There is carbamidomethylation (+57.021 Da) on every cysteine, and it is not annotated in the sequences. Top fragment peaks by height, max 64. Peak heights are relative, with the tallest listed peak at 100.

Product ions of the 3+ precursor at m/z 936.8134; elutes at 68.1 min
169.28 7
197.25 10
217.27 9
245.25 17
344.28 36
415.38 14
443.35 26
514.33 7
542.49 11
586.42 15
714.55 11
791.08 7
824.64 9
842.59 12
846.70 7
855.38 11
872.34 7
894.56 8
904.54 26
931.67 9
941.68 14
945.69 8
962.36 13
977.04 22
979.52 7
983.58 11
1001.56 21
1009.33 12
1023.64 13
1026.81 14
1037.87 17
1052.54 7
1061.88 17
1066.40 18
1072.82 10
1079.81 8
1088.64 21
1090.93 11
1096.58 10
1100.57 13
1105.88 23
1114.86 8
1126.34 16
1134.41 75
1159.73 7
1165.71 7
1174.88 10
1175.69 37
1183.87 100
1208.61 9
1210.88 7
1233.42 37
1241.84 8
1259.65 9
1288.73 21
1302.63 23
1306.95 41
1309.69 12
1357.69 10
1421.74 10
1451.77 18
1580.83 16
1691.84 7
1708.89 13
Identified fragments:
- 169.28: a2
- 197.25: b2
- 344.28: b3
- 415.38: a4
- 443.35: b4
- 514.33: a5
- 542.49: b5
- 586.42: y5
- 714.55: y6
- 791.08: y13^2
- 842.59: y7
- 846.70: y14-NH3^2
- 855.38: y14^2
- 904.54: y15^2
- 941.68: y8
- 962.36: y16^2
- 983.58: b10-H2O
- 1001.56: b10
- 1026.81: y17^2
- 1088.64: y9
- 1096.58: y19-H2O^2
- 1100.57: b11
- 1105.88: y19^2
- 1134.41: y20^2
- 1174.88: y21-H2O^2
- 1175.69: y10
- 1183.87: y21^2
- 1233.42: y22^2
- 1288.73: y11
- 1306.95: y23^2
- 1357.69: b13
- 1451.77: y12
- 1580.83: y13
- 1691.84: y14-NH3
- 1708.89: y14
Possible sequences:
  VPFVVGSAEDVQEYLSFVQKHQKSS, probability 0.99
Chemical formula: C127H194N32O40
Theoretical neutral mass: 2807.4130 Da
Intensity explained: 69%
Bond coverage: 18 of 24
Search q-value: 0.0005
From protein: Fructose-1,6-bisphosphatase isozyme 2 (LOC110085542, A0A6J0UN65)
Organism: Pogona vitticeps
Measured neutral mass: 2807.418 Da
Order not fixed by the main ion series: V1-P2, S7-A8, H21-S25

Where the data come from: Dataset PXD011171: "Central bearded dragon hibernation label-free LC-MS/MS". Organism of origin: Pogona vitticeps. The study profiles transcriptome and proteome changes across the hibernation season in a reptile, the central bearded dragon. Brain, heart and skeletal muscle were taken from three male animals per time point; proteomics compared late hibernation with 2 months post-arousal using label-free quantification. Cleaved with trypsin. Measurements were performed with Orbitrap Fusion Lumos as the instrument. The fragment scans are low resolution (about ±0.5 m/z).